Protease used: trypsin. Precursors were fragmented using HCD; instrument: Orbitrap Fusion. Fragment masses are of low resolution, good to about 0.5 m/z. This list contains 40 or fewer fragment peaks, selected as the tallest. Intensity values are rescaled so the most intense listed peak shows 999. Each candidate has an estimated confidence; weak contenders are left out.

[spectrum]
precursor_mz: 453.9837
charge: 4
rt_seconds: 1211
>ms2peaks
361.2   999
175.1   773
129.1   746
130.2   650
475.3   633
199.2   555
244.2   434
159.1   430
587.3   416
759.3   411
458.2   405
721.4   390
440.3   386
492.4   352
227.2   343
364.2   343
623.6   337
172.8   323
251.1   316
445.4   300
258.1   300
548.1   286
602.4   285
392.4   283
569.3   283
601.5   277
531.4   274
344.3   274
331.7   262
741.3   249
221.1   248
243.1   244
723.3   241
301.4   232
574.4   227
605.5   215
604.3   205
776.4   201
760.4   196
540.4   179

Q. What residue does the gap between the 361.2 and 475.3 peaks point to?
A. Observed 114.1, residue mass 114.0, matched to asparagine (N).

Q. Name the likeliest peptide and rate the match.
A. ILHGFKNQVGDENWR (confidence 99%)

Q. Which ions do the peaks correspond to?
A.
| m/z | ion |
|---|---|
| 159.1 | imm. W |
| 175.1 | y1 |
| 199.2 | a2 |
| 227.2 | b2 |
| 344.3 | y2-NH3 |
| 361.2 | y2 |
| 364.2 | b3 |
| 475.3 | y3 |
| 548.1 | b10++ |
| 604.3 | y4 |
| 605.5 | b11++ |
| 623.6 | y10++ |
| 776.4 | y6 |

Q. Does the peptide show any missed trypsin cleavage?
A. Count: 1. Location: after K6.